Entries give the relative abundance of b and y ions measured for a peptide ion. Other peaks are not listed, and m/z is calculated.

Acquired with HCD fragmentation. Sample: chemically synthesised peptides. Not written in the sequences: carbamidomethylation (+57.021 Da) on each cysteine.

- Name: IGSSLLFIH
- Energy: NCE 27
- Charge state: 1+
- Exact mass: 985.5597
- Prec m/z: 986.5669
       mz    height annotation
  156.077       699        y1
  269.161       350        y2
  416.229       929        y3
  458.261       400        b5
  529.313       400        y4
  571.345       330        b6
  718.413       999        b7
  816.461       150        y7
  831.497       500        b8

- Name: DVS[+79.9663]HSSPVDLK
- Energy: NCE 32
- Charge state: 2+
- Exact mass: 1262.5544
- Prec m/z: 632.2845
       mz    height annotation
  147.113       529        y1
  215.103        40        b2
  260.197       999        y2
  375.224       160        y3
  441.738        70      y8^2
  525.237        50      y9^2
  571.345       170        y5
  658.377       150        y6
  745.409       280        y7
  882.468        50        y8
 1004.372        70        b9

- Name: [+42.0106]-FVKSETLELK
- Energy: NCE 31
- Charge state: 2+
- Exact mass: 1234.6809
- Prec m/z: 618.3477
       mz    height annotation
  147.113       629        y1
  260.197       999        y2
  289.155       170        b2
  389.239       130        y3
  417.250        30        b3
  474.274       689      y8^2
  488.753        10      b8^2
  502.324        60        y4
  504.282        80        b4
  523.808       470      y9^2
  545.295        20      b9^2
  603.371       130        y5
  633.324        50        b5
  732.414       120        y6
  734.372        50        b6
  819.446       889        y7
  847.456        40        b7
  947.541       410        y8
  976.499       100        b8
 1046.609        80        y9
 1089.583        30        b9

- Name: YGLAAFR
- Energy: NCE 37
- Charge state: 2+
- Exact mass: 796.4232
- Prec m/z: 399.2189
       mz    height annotation
  175.119       859        y1
  221.092       440        b2
  322.187       170        y2
  334.176        30        b3
  393.224       420        y3
  464.262       999        y4
  577.346       320        y5
  634.367       999        y6

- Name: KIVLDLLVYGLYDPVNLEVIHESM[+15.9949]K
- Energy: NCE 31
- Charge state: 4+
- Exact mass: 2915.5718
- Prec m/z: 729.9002
       mz    height annotation
  147.113       103        y1
  242.186        17        b2
  294.148        69        y2
  341.255        52        b3
  381.180       138        y3
  398.271        69      b7^2
  447.805        52      b8^2
  454.339        52        b4
  471.247       121     y12^3
  494.742        17      y8^2
  510.223       103        y4
  551.284        17      y9^2
  557.847        34     b10^2
  569.366       121        b5
  608.306       138     y10^2
  647.282       310        y5
  657.840        52     y11^2
  682.450       500        b6
  706.366       999     y12^2
  760.366       207        y6
  763.880       344     y13^2
  795.534       775        b7
  845.411       293     y14^2
  859.434       172        y7
  894.602       568        b8
  901.953        69     y15^2
  930.464       207     y16^2
  988.477       172        y8
 1011.996        86     y17^2
 1057.666        34        b9
 1101.561       121        y9
 1114.687       207       b10
 1215.604       155       y10
 1227.771        52       b11
 1314.672        34       y11
 1411.725       138       y12
 1526.752        34       y13

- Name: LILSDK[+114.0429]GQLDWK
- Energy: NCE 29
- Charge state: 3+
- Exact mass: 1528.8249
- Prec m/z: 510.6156
       mz    height annotation
  147.113       310        y1
  227.175       889        b2
  333.192       999        y2
  340.259        40        b3
  448.219       270        y3
  494.764       250      y7^2
  542.318        30        b5
  552.278       490      y8^2
  561.303       270        y4
  595.794       809      y9^2
  652.336       829     y10^2
  689.362       100        y5
  708.878       100     y11^2
  746.383       979        y6
  988.521       120        y7
 1103.548       260        y8
 1190.580       180        y9

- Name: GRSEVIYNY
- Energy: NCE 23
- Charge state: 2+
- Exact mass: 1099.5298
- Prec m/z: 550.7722
       mz    height annotation
  182.081       290        y1
  296.124       380        y2
  321.682        30      b6^2
  403.214       100      b7^2
  430.204        30        b4
  459.187       190        y3
  460.235        80      b8^2
  529.273       220        b5
  572.271        40        y4
  642.357       999        b6
  805.420       669        b7
  919.463       450        b8

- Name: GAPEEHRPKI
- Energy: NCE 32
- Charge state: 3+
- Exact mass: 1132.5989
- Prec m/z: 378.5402
       mz    height annotation
  129.066       599        b2
  132.102       130        y1
  260.197        80        y2
  325.708       380      y5^2
  357.250       240        y3
  390.230       160      y6^2
  454.751       430      y7^2
  503.277       999      y8^2
  513.351       320        y4
  650.410       849        y5
  779.452       869        y6
  908.495       829        y7

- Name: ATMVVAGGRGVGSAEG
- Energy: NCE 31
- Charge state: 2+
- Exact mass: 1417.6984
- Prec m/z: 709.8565
       mz    height annotation
  173.092       140        b2
  205.082        60        y2
  276.119        40        y3
  304.133       270        b3
  363.151        20        y4
  403.201       480        b4
  420.173        40        y5
  502.269       140        b5
  508.760        20     y12^2
  573.307        40        b6
  576.262        20        y7
  630.328        20        b7
  732.363        30        y8
  789.385       140        y9
  843.451        70        b9
  846.406       719       y10
  900.472        30       b10
  917.444       999       y11
  999.540       190       b11
 1016.512       809       y12
 1056.562        40       b12
 1115.580       210       y13
 1143.594        50       b13
 1214.631        70       b14
 1246.621        40       y14

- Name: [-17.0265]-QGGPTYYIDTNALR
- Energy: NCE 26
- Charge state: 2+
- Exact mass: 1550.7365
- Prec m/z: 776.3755
       mz    height annotation
  175.119        70        y1
  288.203        50        y2
  323.135        20        b4
  359.240        40        y3
  424.183       400        b5
  473.283        50        y4
  483.256        20      y8^2
  574.331       130        y5
  587.246       170        b6
  663.838        40     y11^2
  689.358       430        y6
  692.349        20     y12^2
  750.309        90        b7
  802.442       490        y7
  863.393        20        b8
  965.505       999        y8
 1128.568       230        y9
 1229.616        30       y10
 1264.548        20       b12

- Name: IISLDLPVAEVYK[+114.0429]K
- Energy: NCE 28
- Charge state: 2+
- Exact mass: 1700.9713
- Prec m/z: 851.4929
       mz    height annotation
  147.113        20        y1
  227.175       160        b2
  314.207        90        b3
  389.251        80        y2
  524.295       210      y8^2
  542.318       310        b5
  552.314       130        y3
  651.382        50        y4
  655.403       100        b6
  738.409        90     y12^2
  780.425        60        y5
  851.462       809        y6
  950.531        50        y7
 1047.583       999        y8
 1160.667       160        y9
 1275.694       240       y10
 1388.778        50       y11
 1475.810       210       y12

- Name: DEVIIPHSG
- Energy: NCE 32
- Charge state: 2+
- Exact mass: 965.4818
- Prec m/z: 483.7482
       mz    height annotation
  245.077       919        b2
  300.130       290        y3
  344.145       220        b3
  397.183       999        y4
  457.229        20        b4
  510.267       240        y5
  623.351       130        y6
  722.420        80        y7

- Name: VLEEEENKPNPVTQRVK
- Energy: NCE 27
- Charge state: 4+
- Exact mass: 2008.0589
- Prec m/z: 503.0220
       mz    height annotation
  147.113       330        y1
  213.160       619        b2
  414.259       150      y7^2
  583.854       440     y10^2
  599.643       509     y15^3
  631.389       380        y5
  637.337       859     y16^3
  640.875       320     y11^2
  705.397       799     y12^2
  769.918       619     y13^2
  827.510       350        y7
  834.439       999     y14^2
  898.961       220     y15^2